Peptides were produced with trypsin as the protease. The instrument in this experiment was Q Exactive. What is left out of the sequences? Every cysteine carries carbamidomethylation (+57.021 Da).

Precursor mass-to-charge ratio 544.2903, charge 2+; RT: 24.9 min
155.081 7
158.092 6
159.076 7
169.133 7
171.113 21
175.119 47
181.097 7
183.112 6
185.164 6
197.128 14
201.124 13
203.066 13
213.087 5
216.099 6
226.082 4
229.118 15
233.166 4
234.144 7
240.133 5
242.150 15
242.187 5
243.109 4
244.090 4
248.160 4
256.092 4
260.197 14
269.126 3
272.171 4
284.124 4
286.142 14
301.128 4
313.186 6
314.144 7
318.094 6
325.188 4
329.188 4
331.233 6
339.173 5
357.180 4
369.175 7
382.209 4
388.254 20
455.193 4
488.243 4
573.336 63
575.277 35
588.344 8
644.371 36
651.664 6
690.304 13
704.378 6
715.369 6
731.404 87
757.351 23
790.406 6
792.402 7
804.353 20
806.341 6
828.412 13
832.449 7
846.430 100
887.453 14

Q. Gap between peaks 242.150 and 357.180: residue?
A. The interval measures 115.030 and matches aspartate (D), residue mass 115.027.

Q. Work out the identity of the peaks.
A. 260.197 (y2 +LK); 331.233 (y3 +A); 388.254 (y4 +G); 573.336 (y6 +GQ); 644.371 (y7 +A); 731.404 (y8 +S); 846.430 (y9 +D); 242.150 (b3 +AGL); 357.180 (b4 +D); 757.351 (b9); 242.187 (y2-H2O); 828.412 (y9-H2O); 159.076 (int. SA); 201.124 (int. LD-CO); 203.066 (int. DS); 216.099 (int. SAG); 229.118 (int. LD); 243.109 (int. GQG); 286.142 (int. GLD); 314.144 (int. AGQG)

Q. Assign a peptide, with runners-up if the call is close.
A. AGLDSAGQGALK (prob. 99%)
Probably co-isolated: GIINDSPTDR [z=2] - 171.113 (b2); 175.119 (y1); 488.243 (y4); 575.277 (y5); 690.304 (y6); 804.353 (y7)